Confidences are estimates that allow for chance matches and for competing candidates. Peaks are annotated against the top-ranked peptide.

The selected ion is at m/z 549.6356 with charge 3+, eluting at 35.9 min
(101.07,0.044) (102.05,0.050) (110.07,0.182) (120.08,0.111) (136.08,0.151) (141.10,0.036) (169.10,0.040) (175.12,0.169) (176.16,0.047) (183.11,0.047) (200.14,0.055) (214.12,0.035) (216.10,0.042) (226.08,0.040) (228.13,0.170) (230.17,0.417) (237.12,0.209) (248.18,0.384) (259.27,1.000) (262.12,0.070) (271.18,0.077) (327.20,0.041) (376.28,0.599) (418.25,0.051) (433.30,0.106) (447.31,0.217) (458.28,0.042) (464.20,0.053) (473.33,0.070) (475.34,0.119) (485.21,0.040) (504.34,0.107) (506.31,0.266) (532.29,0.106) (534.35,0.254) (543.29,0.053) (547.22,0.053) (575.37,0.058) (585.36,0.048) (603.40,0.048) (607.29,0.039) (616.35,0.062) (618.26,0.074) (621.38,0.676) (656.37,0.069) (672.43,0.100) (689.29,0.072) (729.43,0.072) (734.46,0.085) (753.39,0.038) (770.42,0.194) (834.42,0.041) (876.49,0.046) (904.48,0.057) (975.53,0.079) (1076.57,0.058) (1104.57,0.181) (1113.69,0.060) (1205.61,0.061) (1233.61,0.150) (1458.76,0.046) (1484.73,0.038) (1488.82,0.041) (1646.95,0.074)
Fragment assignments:
* 101.07 = Imm-Q
* 102.05 = Imm-E
* 200.14 = a2+
* 228.13 = b2+
* 230.17 = cleaved tag
* 327.20 = b3+
* 376.28 = y1+
* 447.31 = y2+
* 534.35 = y3+
* 621.38 = y4+
* 734.46 = y5+
Possible identities:
  INVNTENQISSAK[TMT6plex], probability 99%
PTMs: a TMT 6/10/11-plex tag on K13 | Elemental formula: C66[13C]4H120N19[15N]O25 | Monoisotopic mass: 1645.8838 Da | Intensity explained: 32% | Bonds covered: 7 of 12 | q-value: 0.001 | Protein's organism: Bacillus subtilis | Observed mass: 1645.885 Da | Order not shown by the fragments: I1-N2, N4-Q8

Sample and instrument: The sample comes from Bacillus subtilis PY79. For digestion, trypsin was used. The mass spectrometer used for acquisition was Orbitrap Fusion.